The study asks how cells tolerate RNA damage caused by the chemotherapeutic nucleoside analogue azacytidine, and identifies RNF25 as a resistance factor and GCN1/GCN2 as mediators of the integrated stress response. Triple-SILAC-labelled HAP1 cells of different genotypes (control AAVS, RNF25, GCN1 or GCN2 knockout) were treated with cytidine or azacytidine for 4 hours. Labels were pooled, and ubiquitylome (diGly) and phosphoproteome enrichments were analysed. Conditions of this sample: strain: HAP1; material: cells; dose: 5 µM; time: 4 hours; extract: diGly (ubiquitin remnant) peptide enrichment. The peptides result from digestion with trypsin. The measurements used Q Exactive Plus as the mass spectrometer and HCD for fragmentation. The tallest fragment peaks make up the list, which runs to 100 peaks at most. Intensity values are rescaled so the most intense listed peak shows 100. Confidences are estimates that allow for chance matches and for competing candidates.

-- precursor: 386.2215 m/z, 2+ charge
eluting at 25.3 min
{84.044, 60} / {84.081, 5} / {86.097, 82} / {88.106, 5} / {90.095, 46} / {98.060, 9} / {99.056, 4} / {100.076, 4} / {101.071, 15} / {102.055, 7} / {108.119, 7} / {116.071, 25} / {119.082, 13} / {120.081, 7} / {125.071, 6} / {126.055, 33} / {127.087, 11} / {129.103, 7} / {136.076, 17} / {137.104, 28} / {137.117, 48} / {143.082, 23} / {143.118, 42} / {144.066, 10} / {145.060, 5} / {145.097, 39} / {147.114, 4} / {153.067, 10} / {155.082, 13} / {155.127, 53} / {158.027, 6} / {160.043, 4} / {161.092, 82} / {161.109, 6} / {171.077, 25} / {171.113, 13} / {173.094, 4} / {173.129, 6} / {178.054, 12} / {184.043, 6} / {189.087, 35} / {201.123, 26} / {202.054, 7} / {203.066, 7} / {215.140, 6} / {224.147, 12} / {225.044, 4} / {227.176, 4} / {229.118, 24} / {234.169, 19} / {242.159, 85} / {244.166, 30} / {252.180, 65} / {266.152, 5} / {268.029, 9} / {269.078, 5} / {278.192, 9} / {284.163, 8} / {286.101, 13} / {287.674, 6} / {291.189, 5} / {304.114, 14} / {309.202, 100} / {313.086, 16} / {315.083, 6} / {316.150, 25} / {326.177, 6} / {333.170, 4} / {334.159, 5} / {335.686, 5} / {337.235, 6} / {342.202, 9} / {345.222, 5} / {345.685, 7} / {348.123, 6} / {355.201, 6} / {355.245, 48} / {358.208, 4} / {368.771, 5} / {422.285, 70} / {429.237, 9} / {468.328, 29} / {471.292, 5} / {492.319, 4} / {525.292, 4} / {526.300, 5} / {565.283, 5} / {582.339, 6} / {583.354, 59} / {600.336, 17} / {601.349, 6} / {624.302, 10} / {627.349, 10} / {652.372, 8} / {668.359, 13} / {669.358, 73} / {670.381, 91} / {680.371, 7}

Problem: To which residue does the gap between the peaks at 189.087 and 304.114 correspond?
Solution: The gap is 115.027, which matches aspartate (D), residue mass 115.027.

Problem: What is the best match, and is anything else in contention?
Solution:
  TSDILSK[+8.0142]	99%

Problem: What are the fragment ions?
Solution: y1 = 155.127 | y2 = 242.159 | y3 = 355.245 | y4 = 468.328 | y5 = 583.354 | y6 = 670.381 | b2 = 189.087 | b3 = 304.114 | y1-H2O = 137.117 | y2-H2O = 224.147 | y3-H2O = 337.235 | y6-H2O = 652.372 | b2-H2O = 171.077 | b3-H2O = 286.101 | a2 = 161.092 | internal SDI = 316.150 | internal DIL = 342.202 | internal SDIL = 429.237 | imm L/I = 86.097